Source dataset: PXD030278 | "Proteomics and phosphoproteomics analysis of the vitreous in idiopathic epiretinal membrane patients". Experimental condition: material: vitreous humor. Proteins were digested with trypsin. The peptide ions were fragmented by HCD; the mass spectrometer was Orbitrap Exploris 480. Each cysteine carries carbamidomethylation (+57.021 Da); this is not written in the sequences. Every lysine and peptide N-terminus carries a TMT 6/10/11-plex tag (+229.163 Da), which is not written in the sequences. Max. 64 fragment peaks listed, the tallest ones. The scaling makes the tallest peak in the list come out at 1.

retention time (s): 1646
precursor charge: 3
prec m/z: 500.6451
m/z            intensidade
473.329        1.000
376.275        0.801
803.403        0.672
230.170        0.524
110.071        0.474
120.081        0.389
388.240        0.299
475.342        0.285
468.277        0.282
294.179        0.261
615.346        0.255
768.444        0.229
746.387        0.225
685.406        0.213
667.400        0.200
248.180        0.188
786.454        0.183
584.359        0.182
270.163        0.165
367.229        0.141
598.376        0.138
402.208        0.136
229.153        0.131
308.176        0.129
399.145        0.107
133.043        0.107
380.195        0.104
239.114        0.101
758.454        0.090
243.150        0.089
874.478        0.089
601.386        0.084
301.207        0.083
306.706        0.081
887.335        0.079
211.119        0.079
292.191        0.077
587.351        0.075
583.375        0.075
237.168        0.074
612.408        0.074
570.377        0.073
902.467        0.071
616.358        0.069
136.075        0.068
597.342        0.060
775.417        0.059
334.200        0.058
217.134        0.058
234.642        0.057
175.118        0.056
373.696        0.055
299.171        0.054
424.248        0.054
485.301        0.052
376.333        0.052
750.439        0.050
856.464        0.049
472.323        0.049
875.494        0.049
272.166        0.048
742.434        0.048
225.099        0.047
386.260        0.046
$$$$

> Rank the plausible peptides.
ASPISTIQPK, very high, 99%

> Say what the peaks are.
230.170 cleaved tag, 237.168 y2²⁺, 301.207 b1, 376.275 y1, 388.240 b2, 473.329 y2, 583.375 y3-H2O, 584.359 y3-NH3, 598.376 b4, 601.386 y3, 667.400 b5-H2O, 685.406 b5, 768.444 b6-H2O, 786.454 b6

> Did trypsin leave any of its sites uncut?
No missed cleavages.